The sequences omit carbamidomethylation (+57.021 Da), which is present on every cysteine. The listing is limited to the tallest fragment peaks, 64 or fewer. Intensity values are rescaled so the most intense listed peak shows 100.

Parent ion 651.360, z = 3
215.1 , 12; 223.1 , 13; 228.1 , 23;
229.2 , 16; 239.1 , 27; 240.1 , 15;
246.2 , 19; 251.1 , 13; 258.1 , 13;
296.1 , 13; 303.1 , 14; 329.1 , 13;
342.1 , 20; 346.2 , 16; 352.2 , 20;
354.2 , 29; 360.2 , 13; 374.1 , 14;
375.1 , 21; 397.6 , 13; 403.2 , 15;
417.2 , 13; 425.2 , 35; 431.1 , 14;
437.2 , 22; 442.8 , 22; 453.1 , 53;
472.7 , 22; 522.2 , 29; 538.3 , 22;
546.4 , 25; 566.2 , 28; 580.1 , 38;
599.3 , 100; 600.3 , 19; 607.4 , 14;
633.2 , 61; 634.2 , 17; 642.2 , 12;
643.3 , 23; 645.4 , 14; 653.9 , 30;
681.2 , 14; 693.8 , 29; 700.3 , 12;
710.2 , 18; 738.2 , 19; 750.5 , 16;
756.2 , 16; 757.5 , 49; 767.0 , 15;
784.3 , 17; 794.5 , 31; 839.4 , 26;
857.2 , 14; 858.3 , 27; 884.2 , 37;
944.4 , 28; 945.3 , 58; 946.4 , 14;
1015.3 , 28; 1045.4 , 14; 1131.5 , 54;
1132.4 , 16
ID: LTTHILDLTCGKPAANVK (prob. 99%)
Modifications: only the fixed ones
Elemental formula: C85H146N24O26S
Theoretical neutral mass: 1951.0561 Da
Backbone bonds with an ion: 12 of 17
Protein: 5-hydroxyisourate hydrolase (pucM, O32142)
Species: Bacillus subtilis
Neutral mass: 1951.058 Da
Ions assigned:
246.2 y(2)
360.2 y(3)
431.1 y(4)
599.3 y(6)
784.3 y(8)
944.4 y(9)
472.7 y(9) 2+
1045.4 y(10)
693.8 y(13) 2+
750.5 y(14) 2+
546.4 y(15) 3+
215.1 b(2)
453.1 b(4)
566.2 b(5)
794.5 b(7)
397.6 b(7) 2+
228.1 y(2)-H2O
342.1 y(3)-H2O
425.2 y(12) 3+ or a(4)
580.1 y(11) 2+ or y(16) 3+
645.4 prec-H2O 3+
600.3 y(6) isotope

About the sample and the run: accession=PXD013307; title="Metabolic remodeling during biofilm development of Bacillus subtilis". Sample species: Bacillus subtilis subsp. subtilis NCIB 3610 = ATCC 6051 = DSM 10. Cell pellets lysed in 6 M guanidine HCl with heating, methanol precipitation, reduction/alkylation (TCEP/CAA) in urea, overnight trypsin digestion, Strata-X desalting; peptides analysed by nanoLC-MS/MS on Orbitrap instruments. Experimental condition: strain: NCIB 3610; material: pellicle biofilm cells; time: 28 h. Cleavage enzyme: trypsin. Fragmentation was done with HCD. Low-resolution MS/MS; allow 0.5 m/z on fragment masses.